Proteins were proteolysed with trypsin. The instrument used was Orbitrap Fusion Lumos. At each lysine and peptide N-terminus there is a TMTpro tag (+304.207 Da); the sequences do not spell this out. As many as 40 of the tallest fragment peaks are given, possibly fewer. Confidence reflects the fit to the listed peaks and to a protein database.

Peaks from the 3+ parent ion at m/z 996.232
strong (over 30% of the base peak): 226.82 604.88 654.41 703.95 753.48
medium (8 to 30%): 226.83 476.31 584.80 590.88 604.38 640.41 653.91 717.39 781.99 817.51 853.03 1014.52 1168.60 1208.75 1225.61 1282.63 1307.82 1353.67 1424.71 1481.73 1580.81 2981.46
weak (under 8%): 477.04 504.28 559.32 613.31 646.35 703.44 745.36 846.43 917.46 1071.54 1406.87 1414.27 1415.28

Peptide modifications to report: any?
Negative.

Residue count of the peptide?
Length: 26 residues.

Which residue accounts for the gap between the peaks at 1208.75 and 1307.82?
The difference is 99.07, which corresponds to valine (V), residue mass 99.07.

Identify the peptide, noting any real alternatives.
KVDSGLVVVGAAGGPGPAEASSPLSR
Estimated probability: 99%

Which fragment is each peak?
476.31: b(3)++
559.32: y(5)
584.80: y(12)++
604.88: b(6)++
613.31: y(13)++
646.35: y(6)
654.41: b(7)++
703.95: b(8)++
717.39: y(7)
753.48: b(9)++
781.99: b(10)++
817.51: b(11)++
846.43: y(8)
853.03: b(12)++
917.46: y(9)
1014.52: y(10)
1071.54: y(11)
1168.60: y(12)
1208.75: b(6)
1225.61: y(13)
1282.63: y(14)
1307.82: b(7)
1353.67: y(15)
1406.87: b(8)
1424.71: y(16)
1481.73: y(17)
1580.81: y(18)

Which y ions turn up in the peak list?
y5, y6, y7, y8, y9, y10, y11, y12, y13, y14, y15, y16, y17 and y18.

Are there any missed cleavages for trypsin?
1: after K1.

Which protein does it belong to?
Uncharacterized protein (Bd2388, Q6MKK0), residues 150 to 175.